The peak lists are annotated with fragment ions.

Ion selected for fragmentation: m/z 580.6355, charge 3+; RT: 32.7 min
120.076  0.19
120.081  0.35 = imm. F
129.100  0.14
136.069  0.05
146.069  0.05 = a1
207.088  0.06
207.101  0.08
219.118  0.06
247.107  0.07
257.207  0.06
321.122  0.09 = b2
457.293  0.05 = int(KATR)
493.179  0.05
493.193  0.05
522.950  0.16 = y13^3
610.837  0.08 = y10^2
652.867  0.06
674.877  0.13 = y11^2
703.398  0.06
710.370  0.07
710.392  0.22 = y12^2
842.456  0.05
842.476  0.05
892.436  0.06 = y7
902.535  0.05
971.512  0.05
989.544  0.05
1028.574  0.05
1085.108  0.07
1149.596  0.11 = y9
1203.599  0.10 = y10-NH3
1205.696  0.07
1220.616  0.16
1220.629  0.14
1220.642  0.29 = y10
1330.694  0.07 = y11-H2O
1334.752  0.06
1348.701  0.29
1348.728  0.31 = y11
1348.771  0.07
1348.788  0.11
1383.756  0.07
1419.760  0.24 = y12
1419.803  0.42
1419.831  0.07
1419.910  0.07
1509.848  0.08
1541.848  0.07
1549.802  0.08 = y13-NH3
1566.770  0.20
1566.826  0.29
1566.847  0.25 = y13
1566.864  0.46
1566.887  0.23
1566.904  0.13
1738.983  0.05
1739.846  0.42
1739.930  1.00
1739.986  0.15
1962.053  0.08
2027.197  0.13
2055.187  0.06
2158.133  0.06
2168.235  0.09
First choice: [+42.0106]-MFAKATRNFLREVD
Reliability: fairly confident
Modified residues: acetylation on the N-terminus
Calculated monoisotopic mass: 1738.8825 Da
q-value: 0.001
Protein match: Gasdermin-E (GSDME, O60443)
Location: 1-14
Protein's organism: Homo sapiens
Neutral mass: 1738.885 Da

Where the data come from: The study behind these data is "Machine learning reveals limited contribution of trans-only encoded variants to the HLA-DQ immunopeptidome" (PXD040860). The sample under study is from Homo sapiens. The sample: run type: fraction series; strain: IHW09013; material: HLA-homozygous B lymphoblastoid cells; medium: RPMI with 15% fetal bovine serum and sodium pyruvate; extract: HLA-DQ-bound peptides (SPVL3 antibody affinity eluate); fraction: RP-HPLC fraction 26. No protease step here; the peptides were measured undigested. The mass spectrometer was TripleTOF 5600.